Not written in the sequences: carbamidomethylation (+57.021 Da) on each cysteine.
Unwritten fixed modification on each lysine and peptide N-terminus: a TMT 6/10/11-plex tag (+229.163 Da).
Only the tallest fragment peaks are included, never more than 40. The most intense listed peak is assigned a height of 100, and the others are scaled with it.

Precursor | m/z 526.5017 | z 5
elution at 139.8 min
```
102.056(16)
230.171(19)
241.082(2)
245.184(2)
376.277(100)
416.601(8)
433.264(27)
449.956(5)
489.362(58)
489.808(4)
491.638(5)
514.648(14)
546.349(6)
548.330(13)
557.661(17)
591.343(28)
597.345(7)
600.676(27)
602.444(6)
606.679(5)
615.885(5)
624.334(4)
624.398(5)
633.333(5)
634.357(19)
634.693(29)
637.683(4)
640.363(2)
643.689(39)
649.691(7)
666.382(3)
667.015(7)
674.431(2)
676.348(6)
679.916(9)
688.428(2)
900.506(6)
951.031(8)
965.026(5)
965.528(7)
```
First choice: YKDIIRQPS(ph)EEEIIK - high
Error: +6.7 ppm; Matched intensity: 55%; Organism: Mus musculus; Observed mass: 2627.472 Da
Interpreted peaks:
376.28,y1
489.36,y2
245.18,y2++
602.44,y3
433.26,b3++
489.81,b4++
546.35,b5++
624.40,b6++
416.60,b6+++
688.43,b7++
491.64,b8+++
633.33,b11+++
676.35,b12+++
615.89,b6-NH3++
679.92,b7-NH3++
900.51,b11-H3PO4++
965.03,b12-H3PO4++
102.06,imm(E)
230.17,cleaved tag
965.53,b12-H3PO4++ iso1

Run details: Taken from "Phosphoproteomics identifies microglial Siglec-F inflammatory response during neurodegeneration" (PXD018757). Taxon: Mus musculus. Recorded for this sample: method: TMT labelled, phosphopeptide enrichment, LC-MS/MS. The digest was prepared with trypsin. Fragmented by HCD.